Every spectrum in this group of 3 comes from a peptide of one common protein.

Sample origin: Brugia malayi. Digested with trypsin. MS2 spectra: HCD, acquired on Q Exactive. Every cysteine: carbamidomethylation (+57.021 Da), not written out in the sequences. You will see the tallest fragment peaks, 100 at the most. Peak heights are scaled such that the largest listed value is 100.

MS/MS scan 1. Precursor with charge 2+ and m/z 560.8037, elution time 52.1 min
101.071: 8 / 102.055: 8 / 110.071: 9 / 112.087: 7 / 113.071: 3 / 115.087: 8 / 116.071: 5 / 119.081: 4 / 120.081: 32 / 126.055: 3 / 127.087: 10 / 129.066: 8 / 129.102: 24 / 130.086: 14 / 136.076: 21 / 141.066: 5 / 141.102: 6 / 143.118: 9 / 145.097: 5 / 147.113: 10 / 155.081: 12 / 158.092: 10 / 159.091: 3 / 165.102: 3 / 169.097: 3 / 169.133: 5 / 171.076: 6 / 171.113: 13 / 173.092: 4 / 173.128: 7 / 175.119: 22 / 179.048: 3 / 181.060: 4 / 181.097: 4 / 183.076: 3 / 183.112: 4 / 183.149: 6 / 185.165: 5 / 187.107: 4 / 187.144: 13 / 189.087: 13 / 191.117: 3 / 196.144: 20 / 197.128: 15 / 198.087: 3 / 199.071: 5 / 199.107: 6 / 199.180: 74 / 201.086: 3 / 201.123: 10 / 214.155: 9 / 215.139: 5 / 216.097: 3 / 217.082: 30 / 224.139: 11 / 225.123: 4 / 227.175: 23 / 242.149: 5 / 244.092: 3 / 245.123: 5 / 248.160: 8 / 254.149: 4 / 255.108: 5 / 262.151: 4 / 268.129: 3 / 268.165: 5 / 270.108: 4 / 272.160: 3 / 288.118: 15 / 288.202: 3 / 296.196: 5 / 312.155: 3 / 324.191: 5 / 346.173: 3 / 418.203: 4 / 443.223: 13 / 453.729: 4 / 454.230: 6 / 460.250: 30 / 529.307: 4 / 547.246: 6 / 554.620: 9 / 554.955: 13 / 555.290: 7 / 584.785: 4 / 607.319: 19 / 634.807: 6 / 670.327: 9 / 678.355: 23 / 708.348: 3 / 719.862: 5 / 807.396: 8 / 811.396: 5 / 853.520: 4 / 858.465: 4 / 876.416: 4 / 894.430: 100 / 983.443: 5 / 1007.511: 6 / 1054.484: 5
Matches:
1. IISEAFPTSR	secure, 99%
Assigned peaks: 894.430 [y8]; 199.180 [a2]; 120.081 [Imm-F]; 460.250 [y4]; 227.175 [b2]; 678.355 [y6]; 175.119 [y1]; 607.319 [y5]; 288.118 [internal SEA]; 443.223 [y4-NH3]; 158.092 [y1-NH3]; 102.055 [Imm-E]; 807.396 [y7]; 112.087 [Imm-R-NH3]; 1007.511 [y9]; 245.123 [y2-NH3]; 296.196 [b3-H2O]; 876.416 [y8-H2O]; 270.108 [internal SEA-H2O]; 262.151 [y2]; 346.173 [y3-NH3]

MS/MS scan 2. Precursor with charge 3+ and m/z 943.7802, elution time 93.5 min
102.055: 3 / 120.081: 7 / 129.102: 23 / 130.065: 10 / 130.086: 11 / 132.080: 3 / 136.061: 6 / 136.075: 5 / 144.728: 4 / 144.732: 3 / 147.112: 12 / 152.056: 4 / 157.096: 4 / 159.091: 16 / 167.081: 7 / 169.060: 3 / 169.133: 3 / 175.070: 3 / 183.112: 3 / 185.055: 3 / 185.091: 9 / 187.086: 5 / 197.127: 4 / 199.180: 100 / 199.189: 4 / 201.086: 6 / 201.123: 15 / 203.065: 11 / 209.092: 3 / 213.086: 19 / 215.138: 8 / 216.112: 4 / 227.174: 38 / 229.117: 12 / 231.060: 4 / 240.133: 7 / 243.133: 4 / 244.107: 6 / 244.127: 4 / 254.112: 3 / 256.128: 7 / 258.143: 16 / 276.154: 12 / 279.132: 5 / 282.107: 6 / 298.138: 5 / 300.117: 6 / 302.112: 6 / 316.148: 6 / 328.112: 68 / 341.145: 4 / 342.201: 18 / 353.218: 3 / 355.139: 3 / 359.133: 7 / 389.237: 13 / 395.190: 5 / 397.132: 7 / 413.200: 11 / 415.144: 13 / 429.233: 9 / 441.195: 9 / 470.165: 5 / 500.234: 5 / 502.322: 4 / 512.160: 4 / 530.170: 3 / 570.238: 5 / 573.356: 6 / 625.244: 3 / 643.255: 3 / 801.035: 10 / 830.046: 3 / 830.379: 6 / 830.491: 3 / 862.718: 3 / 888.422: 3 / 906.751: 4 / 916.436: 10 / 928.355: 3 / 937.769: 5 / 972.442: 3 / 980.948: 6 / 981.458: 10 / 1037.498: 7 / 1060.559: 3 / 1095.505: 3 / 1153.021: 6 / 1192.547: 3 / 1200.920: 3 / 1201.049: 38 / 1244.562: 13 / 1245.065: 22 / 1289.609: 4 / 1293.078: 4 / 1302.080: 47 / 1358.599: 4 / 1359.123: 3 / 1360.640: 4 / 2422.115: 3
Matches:
1. IIDSPDDIEGWDIANDDDKEAIIEK	secure, 99%
Assigned peaks: 199.180 [a2]; 328.112 [internal PDD]; 1302.080 [y23 2+]; 1201.049 [y21 2+]; 227.174 [b2]; 129.102 [y1-H2O]; 1245.065 [y22 2+ isotope]; 213.086 [internal PD]; 342.201 [b3]; 159.091 [Imm-W]; 258.143 [y2-H2O]; 201.123 [internal ID-CO]; 1244.562 [y22 2+]; 389.237 [y3]; 415.144 [internal DSPD]; 147.112 [y1]; 229.117 [internal ID]; 276.154 [y2]; 413.200 [internal IDSP]; 130.086 [y1-NH3]; 203.065 [internal DS]; 916.436 [y16 2+]; 981.458 [y17 2+ isotope]; 441.195 [internal PDDI]; 185.091 [internal SP]; 429.233 [b4]; 215.138 [internal IE-CO]; 1037.498 [y18 2+]; 167.081 [internal SP-H2O]; 359.133 [internal GWD]; 201.086 [internal EA]; 980.948 [y17 2+]; 830.379 [y22 3+ isotope]; 244.107 [internal GW]; 316.148 [internal IDS]; 573.356 [y5]; 302.112 [internal WD]; 282.107 [internal DSP-H2O]; 300.117 [internal DSP]; 570.238 [internal PDDIE]; 937.769 [parent-H2O 3+]; 298.138 [internal IDS-H2O]; 1360.640 [y12]; 216.112 [internal GW-CO]; 157.096 [internal SP-CO]; 1289.609 [y11]; 231.060 [internal DD]; 244.127 [internal DK]; 243.133 [internal IE]; 502.322 [y4]; 1293.078 [y23-H2O 2+]; 175.070 [internal DS-CO]; 830.491 [y7]; 102.055 [Imm-E]; 185.055 [internal DS-H2O]; 972.442 [y17-NH3 2+]; 830.046 [y22 3+]; 1060.559 [y9]; 1192.547 [y21-NH3 2+]

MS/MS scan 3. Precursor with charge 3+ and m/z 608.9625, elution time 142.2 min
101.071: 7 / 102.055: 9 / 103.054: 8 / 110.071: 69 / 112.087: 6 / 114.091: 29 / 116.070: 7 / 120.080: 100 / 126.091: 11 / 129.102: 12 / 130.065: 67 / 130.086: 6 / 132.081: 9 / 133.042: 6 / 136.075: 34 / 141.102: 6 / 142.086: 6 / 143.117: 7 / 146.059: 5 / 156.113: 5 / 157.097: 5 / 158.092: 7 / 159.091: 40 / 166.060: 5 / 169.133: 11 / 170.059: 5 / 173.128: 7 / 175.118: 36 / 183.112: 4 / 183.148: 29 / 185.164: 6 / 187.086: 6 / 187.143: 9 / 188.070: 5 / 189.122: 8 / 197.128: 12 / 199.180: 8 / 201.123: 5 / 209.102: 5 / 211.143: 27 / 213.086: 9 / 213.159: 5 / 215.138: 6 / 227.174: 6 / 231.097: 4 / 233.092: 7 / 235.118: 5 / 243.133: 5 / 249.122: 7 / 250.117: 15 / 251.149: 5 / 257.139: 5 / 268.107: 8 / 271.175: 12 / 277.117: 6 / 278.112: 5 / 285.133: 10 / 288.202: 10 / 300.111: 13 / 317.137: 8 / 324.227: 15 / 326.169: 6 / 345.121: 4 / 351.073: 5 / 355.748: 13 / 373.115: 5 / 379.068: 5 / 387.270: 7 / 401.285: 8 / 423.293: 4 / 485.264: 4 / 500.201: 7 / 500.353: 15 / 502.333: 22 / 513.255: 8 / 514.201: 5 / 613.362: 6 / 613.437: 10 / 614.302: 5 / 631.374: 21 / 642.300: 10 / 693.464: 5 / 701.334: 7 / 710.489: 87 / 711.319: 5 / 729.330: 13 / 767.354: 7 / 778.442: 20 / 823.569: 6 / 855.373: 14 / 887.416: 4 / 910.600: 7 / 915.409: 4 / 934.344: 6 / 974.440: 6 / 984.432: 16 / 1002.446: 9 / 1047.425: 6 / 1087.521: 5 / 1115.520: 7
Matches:
1. NYFHPDCLFETLIR	secure, 99%
Assigned peaks: 120.080 [Imm-F]; 110.071 [Imm-H]; 175.118 [y1]; 136.075 [Imm-Y]; 502.333 [y4]; 631.374 [y5]; 778.442 [y6]; 250.117 [a2]; 271.175 [y2-NH3]; 288.202 [y2]; 102.055 [Imm-E]; 401.285 [y3]; 158.092 [y1-NH3]; 934.344 [b7]; 613.362 [y5-H2O]; 112.087 [Imm-R-NH3]; 133.042 [Imm-C(cam)]; 1047.425 [b8]; 373.115 [internal PDC]; 278.112 [b2]
Looks chimeric with: CRPVESWSLPLLVIR/3 at m/z 609.01, with 317.137 [b2]; 387.270 [y3]; 500.353 [y4]; 513.255 [b4]; 613.437 [y5]; 642.300 [b5]; 710.489 [y6]; 729.330 [b6]; 823.569 [y7]; 910.600 [y8]; 915.409 [b7]; 1002.446 [b8]; 1115.520 [b9]

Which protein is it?
DNA ligase 3 (Bm4868, A0A0H5S2N5).

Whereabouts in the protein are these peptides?
NYFHPDCLFETLIR (50-63), IIDSPDDIEGWDIANDDDKEAIIEK (70-94), IISEAFPTSR (474-483).

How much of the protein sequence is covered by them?
They account for 49 of the protein's 833 residues (6%).